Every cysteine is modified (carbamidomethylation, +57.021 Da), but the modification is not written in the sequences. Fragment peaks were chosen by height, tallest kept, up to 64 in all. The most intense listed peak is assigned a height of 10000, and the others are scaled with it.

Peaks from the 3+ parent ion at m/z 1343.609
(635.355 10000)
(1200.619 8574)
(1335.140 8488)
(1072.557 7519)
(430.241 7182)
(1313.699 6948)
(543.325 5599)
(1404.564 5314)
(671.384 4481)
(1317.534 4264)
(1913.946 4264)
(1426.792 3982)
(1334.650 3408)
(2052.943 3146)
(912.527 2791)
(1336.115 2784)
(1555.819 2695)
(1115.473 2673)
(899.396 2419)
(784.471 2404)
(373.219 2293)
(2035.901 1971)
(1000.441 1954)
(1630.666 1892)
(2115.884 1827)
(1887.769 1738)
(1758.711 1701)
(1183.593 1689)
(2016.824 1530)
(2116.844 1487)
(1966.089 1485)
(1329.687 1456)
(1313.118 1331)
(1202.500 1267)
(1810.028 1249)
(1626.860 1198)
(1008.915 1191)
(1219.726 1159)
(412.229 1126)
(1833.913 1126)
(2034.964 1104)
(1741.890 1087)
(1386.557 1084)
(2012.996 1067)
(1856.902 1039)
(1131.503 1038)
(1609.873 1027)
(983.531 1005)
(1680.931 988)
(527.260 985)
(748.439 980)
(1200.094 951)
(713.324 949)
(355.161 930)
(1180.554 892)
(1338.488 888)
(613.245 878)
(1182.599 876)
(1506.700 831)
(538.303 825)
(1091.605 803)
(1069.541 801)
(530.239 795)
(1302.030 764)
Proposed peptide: DAPSREGWTDSDSPEQEEVGDDAELLQCQLQLGTPR
Confidence: 99%
Mods: only the fixed ones
Formula: C166H258N48O67S
Theoretical neutral mass: 4027.7978 Da
Bonds covered: 27 of 35
From protein: Telomeric repeat-binding factor 1 (Terf1, P70371)
Species: Mus musculus
Residues the ladder does not order: D1-R5, E6-G7, P14-E15, T34-R36
Peak identities:
internal PEQ	355.161
y3	373.219
y4-H2O	412.229
y4	430.241
b5	527.260
internal LQCQ	530.239
y5	543.325
internal PEQEE	613.245
y6	671.384
b7	713.324
y7	784.471
b8	899.396
y8	912.527
b9	1000.441
b18²⁺	1008.915
y9	1072.557
b10	1115.473
y10-H2O	1182.599
y10-NH3	1183.593
y21²⁺	1200.094
y10	1200.619
b11	1202.500
b24²⁺	1302.030
y23²⁺	1313.118
y11	1313.699
b12	1317.534
b13-H2O	1386.557
b13	1404.564
y12	1426.792
y27-NH3²⁺	1506.700
y13	1555.819
y14-NH3	1609.873
y14	1626.860
b15	1630.666
y15	1741.890
b16	1758.711
y16	1856.902
b17	1887.769
y17	1913.946
y18	2012.996
b18	2016.824
b19	2115.884

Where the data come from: The sample originates from Mus musculus. Recorded for this sample: strain: E14TG2a embryonic stem cells; material: nuclear extract; genotype: 3xHA-E2F6 expressing; treatment: anti-HA immunoprecipitation. Recorded on Q Exactive Plus.